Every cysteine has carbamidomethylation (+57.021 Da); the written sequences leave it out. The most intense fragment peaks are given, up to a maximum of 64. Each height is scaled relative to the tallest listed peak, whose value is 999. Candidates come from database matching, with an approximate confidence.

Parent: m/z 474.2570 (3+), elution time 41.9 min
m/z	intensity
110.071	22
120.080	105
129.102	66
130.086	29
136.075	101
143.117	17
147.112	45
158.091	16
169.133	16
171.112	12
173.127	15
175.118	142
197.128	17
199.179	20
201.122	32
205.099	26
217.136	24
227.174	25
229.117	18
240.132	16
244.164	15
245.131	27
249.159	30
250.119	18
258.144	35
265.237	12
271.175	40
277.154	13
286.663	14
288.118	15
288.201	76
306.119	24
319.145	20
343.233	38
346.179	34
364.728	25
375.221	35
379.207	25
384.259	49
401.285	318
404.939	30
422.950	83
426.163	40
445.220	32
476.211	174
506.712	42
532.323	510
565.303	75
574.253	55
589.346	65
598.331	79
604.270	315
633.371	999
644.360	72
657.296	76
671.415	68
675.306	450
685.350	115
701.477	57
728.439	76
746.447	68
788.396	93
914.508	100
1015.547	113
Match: KCVTDALTMLIR
How sure: 0.99
PTMs: only the fixed ones | Chemical formula: C60H109N17O18S2 | Calculated mass: 1419.7578 Da | Error: -6.1 ppm | Matched intensity: 68% | Cleavages seen: 8 of 11 | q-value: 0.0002 | Precursor neutral mass: 1419.749 Da
Fragment annotation: {"158.09": "y1-NH3", "173.13": "int VT-CO", "175.12": "y1", "199.18": "int LI-CO", "201.12": "int VT", "227.17": "int LI", "245.13": "b4++", "271.18": "y2-NH3", "288.12": "int TDA", "288.20": "y2", "346.18": "int LTM", "364.73": "y6-H2O++", "384.26": "y3-NH3", "401.29": "y3", "445.22": "b8++", "532.32": "y4", "604.27": "b5", "633.37": "y5", "657.30": "b6-H2O", "675.31": "b6", "728.44": "y6-H2O", "746.45": "y6", "788.40": "b7", "914.51": "y8-H2O", "1015.55": "y9-H2O"}

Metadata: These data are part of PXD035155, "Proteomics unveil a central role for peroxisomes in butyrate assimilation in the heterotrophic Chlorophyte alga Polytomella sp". The sample was taken from Polytomella sp. SAG 198.80. Experimental condition: strain: SAG 198.80; material: cells; medium: HAP medium with acetate (1 gC/L); time: exponential growth phase. The proteins had been digested by trypsin. Measurements were performed with Q Exactive HF as the instrument.